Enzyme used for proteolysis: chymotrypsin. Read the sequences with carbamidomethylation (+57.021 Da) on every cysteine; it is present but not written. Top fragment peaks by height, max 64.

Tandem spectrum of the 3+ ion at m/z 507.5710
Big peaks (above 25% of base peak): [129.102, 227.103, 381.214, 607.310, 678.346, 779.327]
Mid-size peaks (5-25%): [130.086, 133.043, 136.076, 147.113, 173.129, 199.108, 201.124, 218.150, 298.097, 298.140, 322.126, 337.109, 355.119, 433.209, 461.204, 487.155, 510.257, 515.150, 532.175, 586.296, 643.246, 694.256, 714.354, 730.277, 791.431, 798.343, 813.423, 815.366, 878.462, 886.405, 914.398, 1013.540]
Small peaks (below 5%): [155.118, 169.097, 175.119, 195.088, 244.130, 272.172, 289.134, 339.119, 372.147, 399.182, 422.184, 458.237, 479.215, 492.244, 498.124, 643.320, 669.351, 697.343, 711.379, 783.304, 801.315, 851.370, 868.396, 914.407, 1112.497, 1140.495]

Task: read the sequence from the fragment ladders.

The neutral mass calculated from the precursor m/z 507.5710 and charge 3+ is 1519.691 Da.

Here is the y series, read from the C-terminus and starting from water plus a proton (19.018):
y1 147.113: +128.095 = K
y2 218.150: +71.037 = A
y3 381.214: +163.064 = Y
y4 510.257: +129.043 = E
y5 607.310: +97.053 = P
y6 678.346: +71.036 = A
y7 791.431: +113.085 = L/I
y8 878.462: +87.031 = S
Subtract the last y ion from the whole peptide (MH+): 642.24 = unidentified residues

b ladder, read from the N-terminal end, beginning with a proton (1.007):
b? 355.119: +354.112 = unidentified residues
b? 515.150: +160.031 = C(+57.02)
b? 643.246: +128.096 = K
b? 730.277: +87.031 = S
b? 914.398: +184.121 = a gap that could be A + L/I
b? 1140.495: +226.097 = a gap that could be E + P
Spacing between the final b ion and MH+ minus water: 362.19 = unidentified residues

Putting the steps together: {354.112}CKSLAPEYAK. This is not a full sequence. I and L are not distinguished.

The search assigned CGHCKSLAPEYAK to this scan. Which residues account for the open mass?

354.112 = C[Carbamidomethyl]GH (calculated 354.111)
The whole peptide comes to 1519.691 Da, against 1519.691 measured.

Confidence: 99%
Peak labels: 129.102 y1-H2O | 130.086 y1-NH3 | 133.043 a1 | 136.076 Imm-Y | 147.113 y1 | 169.097 internal AP | 195.088 internal GH | 199.108 internal PE-CO | 201.124 y2-NH3 | 218.150 y2 | 227.103 internal PE | 289.134 internal CK | 298.097 internal HC | 298.140 internal APE | 322.126 b5++ | 337.109 b3-H2O | 355.119 b3 | 381.214 y3 | 422.184 b7++ | 461.204 internal APEY | 487.155 a4 | 492.244 y4-H2O | 510.257 y4 | 515.150 b4 | 607.310 y5 | 643.246 b5 | 643.320 y11-H2O++ | 678.346 y6 | 730.277 b6 | 791.431 y7 | 878.462 y8 | 886.405 a8 | 914.398 b8 | 1112.497 a10 | 1140.495 b10